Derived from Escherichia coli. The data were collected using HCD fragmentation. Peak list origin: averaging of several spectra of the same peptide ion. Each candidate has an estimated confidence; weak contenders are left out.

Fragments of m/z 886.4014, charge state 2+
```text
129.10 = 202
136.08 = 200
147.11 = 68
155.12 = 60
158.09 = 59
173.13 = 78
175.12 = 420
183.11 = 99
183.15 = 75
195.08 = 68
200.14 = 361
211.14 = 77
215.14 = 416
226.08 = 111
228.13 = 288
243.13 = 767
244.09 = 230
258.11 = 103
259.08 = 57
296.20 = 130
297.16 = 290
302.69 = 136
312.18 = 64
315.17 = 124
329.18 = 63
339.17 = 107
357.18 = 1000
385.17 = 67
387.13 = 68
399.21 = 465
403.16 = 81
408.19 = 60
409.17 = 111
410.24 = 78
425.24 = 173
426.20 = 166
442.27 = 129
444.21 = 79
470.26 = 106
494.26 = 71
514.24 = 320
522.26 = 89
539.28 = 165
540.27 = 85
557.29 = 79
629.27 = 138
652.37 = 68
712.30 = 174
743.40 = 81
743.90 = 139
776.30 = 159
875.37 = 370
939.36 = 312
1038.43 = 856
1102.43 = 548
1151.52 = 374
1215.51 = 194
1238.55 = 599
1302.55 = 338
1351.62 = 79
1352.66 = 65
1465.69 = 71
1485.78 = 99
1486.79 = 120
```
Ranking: {"LENLSIYYM[Oxidation]DDSHR": "99%"}
Modified residues: oxidation on M9
Formula: C76H114N20O27S
Bonds covered: 12 of 13
Order not shown by the fragments: L1-E2
Fragment annotation:
```text
129.10 = 202 [?]
136.08 = 200 [immonium Y]
147.11 = 68 [?]
155.12 = 60 [?]
158.09 = 59 [y1-NH3]
173.13 = 78 [?]
175.12 = 420 [y1]
183.11 = 99 [?]
183.15 = 75 [?]
195.08 = 68 [?]
200.14 = 361 [int NL-CO]
211.14 = 77 [?]
215.14 = 416 [a2]
226.08 = 111 [int EN-H2O]
228.13 = 288 [int NL]
243.13 = 767 [b2]
244.09 = 230 [int EN]
258.11 = 103 [?]
259.08 = 57 [?]
296.20 = 130 [?]
297.16 = 290 [int NLS-H2O]
302.69 = 136 [?]
312.18 = 64 [y2]
315.17 = 124 [int NLS]
329.18 = 63 [a3]
339.17 = 107 [b3-H2O]
357.18 = 1000 [b3]
385.17 = 67 [?]
387.13 = 68 [?]
399.21 = 465 [y3]
403.16 = 81 [?]
408.19 = 60 [?]
409.17 = 111 [?]
410.24 = 78 [?]
425.24 = 173 [?]
426.20 = 166 [?]
442.27 = 129 [a4]
444.21 = 79 [int ENLS]
470.26 = 106 [b4]
494.26 = 71 [?]
514.24 = 320 [y4]
522.26 = 89 [?]
539.28 = 165 [b5-H2O]
540.27 = 85 [b5-NH3]
557.29 = 79 [b5]
629.27 = 138 [y5]
652.37 = 68 [b6-H2O]
712.30 = 174 [y6-CH4SO]
743.40 = 81 [?]
743.90 = 139 [?]
776.30 = 159 [y6]
875.37 = 370 [y7-CH4SO]
939.36 = 312 [y7]
1038.43 = 856 [y8-CH4SO]
1102.43 = 548 [y8]
1151.52 = 374 [y9-CH4SO]
1215.51 = 194 [y9]
1238.55 = 599 [y10-CH4SO]
1302.55 = 338 [y10]
1351.62 = 79 [y11-CH4SO]
1352.66 = 65 [?]
1465.69 = 71 [?]
1485.78 = 99 [?]
1486.79 = 120 [?]
```